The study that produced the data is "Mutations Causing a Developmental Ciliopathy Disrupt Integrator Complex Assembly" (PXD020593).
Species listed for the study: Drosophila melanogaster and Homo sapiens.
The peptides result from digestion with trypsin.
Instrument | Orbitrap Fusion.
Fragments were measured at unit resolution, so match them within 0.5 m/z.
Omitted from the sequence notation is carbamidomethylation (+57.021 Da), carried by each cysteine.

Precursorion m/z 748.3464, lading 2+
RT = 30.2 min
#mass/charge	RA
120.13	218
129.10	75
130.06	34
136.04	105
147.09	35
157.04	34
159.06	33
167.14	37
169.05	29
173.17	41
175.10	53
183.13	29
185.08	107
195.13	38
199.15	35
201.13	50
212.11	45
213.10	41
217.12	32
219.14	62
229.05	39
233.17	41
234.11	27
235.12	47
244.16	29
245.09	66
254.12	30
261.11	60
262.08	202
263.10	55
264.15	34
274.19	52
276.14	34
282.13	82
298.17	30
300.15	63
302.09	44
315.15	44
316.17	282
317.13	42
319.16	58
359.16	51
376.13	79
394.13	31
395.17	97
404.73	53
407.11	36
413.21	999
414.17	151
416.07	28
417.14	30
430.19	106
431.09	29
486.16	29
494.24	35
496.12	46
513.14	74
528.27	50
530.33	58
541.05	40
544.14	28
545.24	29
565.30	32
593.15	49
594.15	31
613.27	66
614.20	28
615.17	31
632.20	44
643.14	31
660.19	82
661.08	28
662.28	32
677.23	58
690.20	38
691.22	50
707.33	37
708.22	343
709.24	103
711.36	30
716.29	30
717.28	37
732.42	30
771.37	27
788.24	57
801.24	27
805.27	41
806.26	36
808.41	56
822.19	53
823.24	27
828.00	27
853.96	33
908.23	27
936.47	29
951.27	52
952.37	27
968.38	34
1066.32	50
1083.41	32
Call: FNNPGFQYDPPSL
Probability: 99%
Mods: none
Elemental formula: C70H94N16O21
Calculated mass: 1494.6779 Da
Bonds covered: 8 of 12
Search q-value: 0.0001
Taxon: Drosophila melanogaster
Observed mass: 1494.678 Da
Order not shown by the fragments: F1-N2, P4-F6, S12-L13
Ion assignments: 136.04 [immonium Y] | 201.13 [y2-H2O] | 219.14 [y2] | 244.16 [b2-H2O] | 245.09 [b2-NH3] | 262.08 [b2] | 298.17 [y3-H2O] | 316.17 [y3] | 359.16 [b3-NH3] | 376.13 [b3] | 395.17 [y4-H2O] | 413.21 [y4] | 414.17 [y4 M+1] | 513.14 [b5-NH3] | 528.27 [y5] | 660.19 [b6-NH3] | 661.08 [b6-NH3 M+1] | 677.23 [b6] | 691.22 [y6] | 805.27 [b7] | 968.38 [b8] | 1083.41 [b9]